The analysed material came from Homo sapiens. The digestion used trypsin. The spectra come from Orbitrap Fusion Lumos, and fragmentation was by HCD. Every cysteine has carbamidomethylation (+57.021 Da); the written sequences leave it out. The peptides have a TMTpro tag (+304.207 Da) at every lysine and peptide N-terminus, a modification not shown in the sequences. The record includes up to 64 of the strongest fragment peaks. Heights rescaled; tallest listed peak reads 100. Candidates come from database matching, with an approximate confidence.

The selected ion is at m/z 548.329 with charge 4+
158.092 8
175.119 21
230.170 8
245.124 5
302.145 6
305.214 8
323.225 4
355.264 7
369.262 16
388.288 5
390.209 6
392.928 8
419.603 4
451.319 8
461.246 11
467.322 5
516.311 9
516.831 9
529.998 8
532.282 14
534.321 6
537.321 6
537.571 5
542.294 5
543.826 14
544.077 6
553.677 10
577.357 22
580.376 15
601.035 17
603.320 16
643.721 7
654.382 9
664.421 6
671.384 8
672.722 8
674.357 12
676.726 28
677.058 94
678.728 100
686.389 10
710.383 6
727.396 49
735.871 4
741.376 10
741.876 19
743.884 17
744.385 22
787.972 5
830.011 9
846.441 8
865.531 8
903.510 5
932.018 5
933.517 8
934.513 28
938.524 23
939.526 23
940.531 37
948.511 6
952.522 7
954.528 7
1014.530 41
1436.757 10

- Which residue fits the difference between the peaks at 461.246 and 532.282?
  A difference of 71.036 is observed; it matches alanine (A), residue mass 71.037.

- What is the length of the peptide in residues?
  Residues: 17.

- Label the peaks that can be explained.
  727.396  y16(2+)
1014.530  y12
577.357  b12(3+)
175.119  y1
601.035  b13(3+)
369.262  b1(2+)
603.320  y7
580.376  b5-NH3(2+)
543.826  parent-H2O(4+)
532.282  y6
674.357  y8
461.246  y5
553.677  b11(3+)
1436.757  y16-NH3
830.011  b11(2+)
158.092  y1-NH3
529.998  b10(3+)
865.531  b12(2+)
392.928  b5(3+)
846.441  y10
305.214  whole tag
643.721  b15(3+)
390.209  y4
544.077  parent-NH3(4+)
664.421  b7-NH3(2+)
302.145  y3-NH3
467.322  b3(2+)
245.124  y2-NH3

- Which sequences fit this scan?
  KPVSRPATAAAAAAGSR (0.99)